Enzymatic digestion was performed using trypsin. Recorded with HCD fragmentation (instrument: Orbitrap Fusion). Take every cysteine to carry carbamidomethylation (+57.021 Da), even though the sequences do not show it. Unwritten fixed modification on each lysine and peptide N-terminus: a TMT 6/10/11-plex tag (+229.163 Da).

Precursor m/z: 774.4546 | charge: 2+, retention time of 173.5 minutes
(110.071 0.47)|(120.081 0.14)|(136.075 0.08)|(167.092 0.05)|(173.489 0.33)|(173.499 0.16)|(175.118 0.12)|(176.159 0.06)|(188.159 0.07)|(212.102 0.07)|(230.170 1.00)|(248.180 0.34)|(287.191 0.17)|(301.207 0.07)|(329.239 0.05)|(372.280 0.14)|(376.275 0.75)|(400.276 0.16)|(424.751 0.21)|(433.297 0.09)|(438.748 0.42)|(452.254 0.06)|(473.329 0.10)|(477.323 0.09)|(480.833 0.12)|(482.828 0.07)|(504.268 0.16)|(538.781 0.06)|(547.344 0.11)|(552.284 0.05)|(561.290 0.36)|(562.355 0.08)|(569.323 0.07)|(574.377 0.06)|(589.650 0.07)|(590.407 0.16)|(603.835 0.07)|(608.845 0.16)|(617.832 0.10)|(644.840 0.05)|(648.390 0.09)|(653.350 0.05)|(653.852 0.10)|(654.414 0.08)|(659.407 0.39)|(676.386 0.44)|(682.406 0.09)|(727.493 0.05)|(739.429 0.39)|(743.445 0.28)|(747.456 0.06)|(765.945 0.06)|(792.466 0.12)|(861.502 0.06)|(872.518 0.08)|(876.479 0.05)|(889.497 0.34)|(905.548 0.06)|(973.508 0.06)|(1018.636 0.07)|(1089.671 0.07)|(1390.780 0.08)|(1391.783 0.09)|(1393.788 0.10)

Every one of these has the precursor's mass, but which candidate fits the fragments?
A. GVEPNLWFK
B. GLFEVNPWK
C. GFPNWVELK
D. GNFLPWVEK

Option B.

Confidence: very high
Fragment annotation: 376.28: y1, 562.36: y2, 659.41: y3, 872.52: y5, 287.19: b1, 400.28: b2, 547.34: b3, 676.39: b4, 889.50: b6, 372.28: a2, 648.39: a4, 861.50: a6, 765.95: parent-NH3^2+, 120.08: immonium F, 230.17: intact tag